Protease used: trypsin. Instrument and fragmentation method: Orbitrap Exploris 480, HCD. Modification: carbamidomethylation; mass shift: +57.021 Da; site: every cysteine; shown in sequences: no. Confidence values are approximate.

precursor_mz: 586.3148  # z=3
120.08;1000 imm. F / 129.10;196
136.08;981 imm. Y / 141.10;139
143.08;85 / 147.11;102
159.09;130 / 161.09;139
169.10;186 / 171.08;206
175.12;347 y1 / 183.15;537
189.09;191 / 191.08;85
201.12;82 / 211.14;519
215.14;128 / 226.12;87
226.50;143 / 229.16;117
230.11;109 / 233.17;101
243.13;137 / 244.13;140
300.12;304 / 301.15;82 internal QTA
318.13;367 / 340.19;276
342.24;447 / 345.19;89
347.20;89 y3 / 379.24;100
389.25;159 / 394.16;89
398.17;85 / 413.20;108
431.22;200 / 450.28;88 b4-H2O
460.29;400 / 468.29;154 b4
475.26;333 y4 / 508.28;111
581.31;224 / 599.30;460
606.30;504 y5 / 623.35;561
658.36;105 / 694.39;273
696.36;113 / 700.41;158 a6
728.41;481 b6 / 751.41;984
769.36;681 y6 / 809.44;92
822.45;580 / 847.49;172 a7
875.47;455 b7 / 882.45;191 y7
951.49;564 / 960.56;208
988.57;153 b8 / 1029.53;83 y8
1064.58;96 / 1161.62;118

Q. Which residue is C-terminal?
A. R = arginine.

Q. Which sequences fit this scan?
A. RPLTPYFLYMQTAR, confident

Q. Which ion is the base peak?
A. Peak at m/z 120.08, assigned imm. F: the immonium ion of phenylalanine.

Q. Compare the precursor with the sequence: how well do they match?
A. That is an error of +5.4 ppm, since the calculated m/z is 586.3116.

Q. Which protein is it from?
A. HMG box domain-containing protein (SEUCBS140593_004872, A0ABP0BRX7, Sporothrix eucalyptigena), residues 118 to 131 (shared; other genes: 2).